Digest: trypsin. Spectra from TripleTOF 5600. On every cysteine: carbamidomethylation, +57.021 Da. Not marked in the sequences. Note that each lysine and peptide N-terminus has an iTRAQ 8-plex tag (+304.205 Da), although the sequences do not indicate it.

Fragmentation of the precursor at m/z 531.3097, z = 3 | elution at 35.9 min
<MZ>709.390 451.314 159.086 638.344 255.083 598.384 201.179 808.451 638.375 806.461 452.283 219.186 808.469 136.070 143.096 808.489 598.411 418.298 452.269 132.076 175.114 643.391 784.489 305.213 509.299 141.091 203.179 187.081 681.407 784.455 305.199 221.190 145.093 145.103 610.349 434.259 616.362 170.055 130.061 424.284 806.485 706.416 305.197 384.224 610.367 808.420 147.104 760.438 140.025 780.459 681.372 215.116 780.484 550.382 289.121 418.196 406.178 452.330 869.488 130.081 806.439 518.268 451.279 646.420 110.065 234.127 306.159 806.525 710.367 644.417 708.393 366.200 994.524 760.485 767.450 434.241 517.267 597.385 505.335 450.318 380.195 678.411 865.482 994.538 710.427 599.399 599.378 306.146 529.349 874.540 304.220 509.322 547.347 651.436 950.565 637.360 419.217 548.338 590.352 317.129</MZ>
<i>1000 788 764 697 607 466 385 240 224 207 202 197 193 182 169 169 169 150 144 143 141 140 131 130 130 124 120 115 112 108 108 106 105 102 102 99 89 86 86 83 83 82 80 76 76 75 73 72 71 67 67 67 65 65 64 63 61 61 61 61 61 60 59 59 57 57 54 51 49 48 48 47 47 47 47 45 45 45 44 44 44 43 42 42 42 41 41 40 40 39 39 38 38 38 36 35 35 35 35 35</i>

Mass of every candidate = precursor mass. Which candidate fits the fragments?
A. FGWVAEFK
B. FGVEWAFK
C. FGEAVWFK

Choice C (FGEAVWFK). Counting the matched b and y ions gives 6 for A, 5 for B and 9 for C.

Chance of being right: 0.99
Assigned peaks: 305.21 cleaved tag | 384.22 y3-NH3++ | 424.28 a1 | 451.31 y1 | 452.28 b1 | 509.30 b2 | 598.38 y2 | 610.35 a3 | 638.34 b3 | 709.39 b4 | 767.45 y3-NH3 | 784.46 y3 | 808.45 b5 | 994.52 b6